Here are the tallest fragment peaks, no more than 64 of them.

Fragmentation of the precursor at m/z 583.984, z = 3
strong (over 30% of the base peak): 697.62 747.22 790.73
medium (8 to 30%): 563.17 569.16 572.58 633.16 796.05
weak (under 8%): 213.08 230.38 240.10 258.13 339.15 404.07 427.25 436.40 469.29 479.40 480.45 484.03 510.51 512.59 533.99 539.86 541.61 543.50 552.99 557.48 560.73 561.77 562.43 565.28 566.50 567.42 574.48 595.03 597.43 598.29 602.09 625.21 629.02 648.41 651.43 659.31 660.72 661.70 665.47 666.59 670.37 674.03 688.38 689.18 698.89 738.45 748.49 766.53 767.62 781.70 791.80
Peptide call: (+57.02)-LSVEALNSLTGEFKGK (prob. 0.80); else other (prob. 0.20)
Ions assigned:
258.13,b2
543.50,b10^2
557.48,b5
563.17,b11-H2O^2
597.43,y11^2
633.16,y12^2
665.47,y6
666.59,y6 13C
697.62,y13^2
747.22,y14^2
748.49,y7-H2O
790.73,y15^2

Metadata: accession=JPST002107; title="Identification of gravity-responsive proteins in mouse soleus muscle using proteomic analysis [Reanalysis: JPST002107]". Sample from Mus musculus. Recorded for this sample: strain: C57BL/6J; material: soleus muscle; treatment: hypergravity. Digestion of the proteins employed trypsin. What were the spectra measured on? LTQ Orbitrap Elite. Fragment masses are of low resolution, good to about 0.5 m/z.